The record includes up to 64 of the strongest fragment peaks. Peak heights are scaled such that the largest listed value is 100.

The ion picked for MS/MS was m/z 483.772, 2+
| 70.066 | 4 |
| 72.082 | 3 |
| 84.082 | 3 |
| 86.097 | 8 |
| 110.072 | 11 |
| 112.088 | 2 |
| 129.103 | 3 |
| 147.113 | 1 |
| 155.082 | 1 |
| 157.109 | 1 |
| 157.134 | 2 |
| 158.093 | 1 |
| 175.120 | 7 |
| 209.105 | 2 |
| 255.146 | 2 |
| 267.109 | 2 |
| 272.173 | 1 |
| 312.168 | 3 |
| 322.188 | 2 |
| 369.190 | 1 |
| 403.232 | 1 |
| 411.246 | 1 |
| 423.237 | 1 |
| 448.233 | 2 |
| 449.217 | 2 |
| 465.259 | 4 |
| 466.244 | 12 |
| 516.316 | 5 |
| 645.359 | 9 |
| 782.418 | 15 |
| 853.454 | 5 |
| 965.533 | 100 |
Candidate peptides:
  IAHEIVER - 99%
Molecular formula: C42H71N13O13
Theoretical neutral mass: 965.5294 Da
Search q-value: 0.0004
Source protein: Bifunctional protein PyrR (pyrR, A0ABY3ZAZ3)
Protein's organism: Streptomyces rimosus
Interpreted peaks:
175.120  y1
403.232  y3
516.316  y4
645.359  y5
782.418  y6
853.454  y7
322.188  b3
157.109  y1-H2O
158.093  y1-NH3
157.134  a2
72.082  immonium V
86.097  immonium L/I
110.072  immonium H
112.088  immonium R-NH3

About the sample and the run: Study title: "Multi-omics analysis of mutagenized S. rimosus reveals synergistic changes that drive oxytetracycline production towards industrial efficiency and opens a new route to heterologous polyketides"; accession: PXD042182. Sampled organism(s): Streptomyces rimosus subsp. rimosus. Sample details: material: cells. Proteins were cut into peptides with trypsin. What were the spectra measured on? Q Exactive HF. These are deconvoluted peaks, so an ion of higher charge, the precursor included, can appear at its 1+ m/z.